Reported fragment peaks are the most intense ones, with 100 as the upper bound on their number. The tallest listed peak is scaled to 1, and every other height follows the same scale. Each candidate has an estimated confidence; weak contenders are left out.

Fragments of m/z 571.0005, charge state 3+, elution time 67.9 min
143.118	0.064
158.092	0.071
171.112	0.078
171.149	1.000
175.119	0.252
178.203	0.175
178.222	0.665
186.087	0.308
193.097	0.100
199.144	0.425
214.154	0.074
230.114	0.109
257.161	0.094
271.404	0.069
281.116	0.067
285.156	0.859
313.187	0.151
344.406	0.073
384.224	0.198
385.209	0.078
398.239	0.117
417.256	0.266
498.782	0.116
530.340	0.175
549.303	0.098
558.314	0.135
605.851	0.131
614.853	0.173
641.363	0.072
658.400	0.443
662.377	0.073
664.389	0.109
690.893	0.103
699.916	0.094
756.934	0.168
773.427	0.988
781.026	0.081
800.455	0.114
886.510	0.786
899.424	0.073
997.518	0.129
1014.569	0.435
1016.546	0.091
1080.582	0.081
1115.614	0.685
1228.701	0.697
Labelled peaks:
y1 +R	175.119
y2 +K(+114.04)	417.256
y3 +I	530.340
y4 +Q	658.400
y5 +D	773.427
y6 +I	886.510
y7 +Q	1014.569
y8 +T	1115.614
y8++	558.314
y9 +L	1228.701
y9++	614.853
y10++ +V	664.389
y12++ +NA	756.934
b2 +VV	199.144
b3 +N	313.187
b4 +A	384.224
y1-NH3	158.092
y3-NH3++	257.161
y7-H2O++	498.782
y8-H2O++	549.303
y9-H2O++	605.851
a2	171.149
int AV-CO	143.118
int AV	171.112
int NA	186.087
int TQ	230.114
int VNA	285.156
int NAVL	398.239
Hits:
* VVNAVLTQIDQIK(+114.04)R, very high
Mods: a diglycine remnant of ubiquitin on K13; Monoisotopic mass: 1709.9788 Da; Share of listed intensity explained: 81%; Bond coverage: 12 of 13; Measured neutral mass: 1709.980 Da; Residues whose order the peaks leave open: none

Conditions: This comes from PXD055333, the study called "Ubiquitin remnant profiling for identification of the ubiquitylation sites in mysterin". The material is from Homo sapiens. Recorded for this sample: strain: HEK293T; material: cells; genotype: mysterin RING finger mutant (H4014N) overexpression; extract: K-ε-GG ubiquitin remnant peptide enrichment. The proteins underwent trypsin digestion. Run on Orbitrap Fusion Lumos, fragmented with HCD.